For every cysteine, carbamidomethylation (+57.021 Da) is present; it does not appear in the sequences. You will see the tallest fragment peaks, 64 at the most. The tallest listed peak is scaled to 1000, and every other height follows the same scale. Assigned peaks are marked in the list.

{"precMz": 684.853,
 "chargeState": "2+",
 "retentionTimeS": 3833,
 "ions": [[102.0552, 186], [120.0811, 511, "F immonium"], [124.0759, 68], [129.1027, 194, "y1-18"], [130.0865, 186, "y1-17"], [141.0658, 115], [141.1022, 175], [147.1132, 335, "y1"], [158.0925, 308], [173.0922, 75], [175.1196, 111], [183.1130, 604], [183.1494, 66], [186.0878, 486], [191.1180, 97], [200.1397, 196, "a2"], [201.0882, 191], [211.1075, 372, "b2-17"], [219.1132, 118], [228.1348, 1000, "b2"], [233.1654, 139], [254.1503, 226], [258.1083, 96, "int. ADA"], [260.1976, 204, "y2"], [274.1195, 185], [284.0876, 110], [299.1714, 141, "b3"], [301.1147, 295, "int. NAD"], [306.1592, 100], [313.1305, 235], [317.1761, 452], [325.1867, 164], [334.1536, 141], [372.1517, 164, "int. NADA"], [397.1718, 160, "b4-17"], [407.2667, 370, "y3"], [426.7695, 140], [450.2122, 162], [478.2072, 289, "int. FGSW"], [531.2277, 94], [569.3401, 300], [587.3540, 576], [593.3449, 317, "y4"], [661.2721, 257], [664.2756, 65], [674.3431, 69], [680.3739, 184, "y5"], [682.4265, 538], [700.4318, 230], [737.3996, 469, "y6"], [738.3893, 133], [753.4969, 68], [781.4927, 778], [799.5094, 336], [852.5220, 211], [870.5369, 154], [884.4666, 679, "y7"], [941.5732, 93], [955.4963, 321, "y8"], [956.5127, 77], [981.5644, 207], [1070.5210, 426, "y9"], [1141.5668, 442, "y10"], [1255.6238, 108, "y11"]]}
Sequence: INADAFGSWFIK
Conf.: near certain
Modifications: none; Molecular formula: C66H93N15O17; Intensity explained: 46%; Backbone bonds with an ion: 11 of 11; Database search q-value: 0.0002; Order not shown by the fragments: none

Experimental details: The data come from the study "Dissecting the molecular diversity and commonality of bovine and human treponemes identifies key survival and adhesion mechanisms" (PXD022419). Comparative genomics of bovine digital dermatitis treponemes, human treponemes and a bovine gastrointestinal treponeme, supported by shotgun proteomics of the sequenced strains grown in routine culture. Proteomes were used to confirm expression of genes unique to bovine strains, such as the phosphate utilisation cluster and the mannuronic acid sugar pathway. Sample details: organism: Treponema pedis; material: cell pellet. Digestion was done with trypsin. Mass spectrometer: Q Exactive.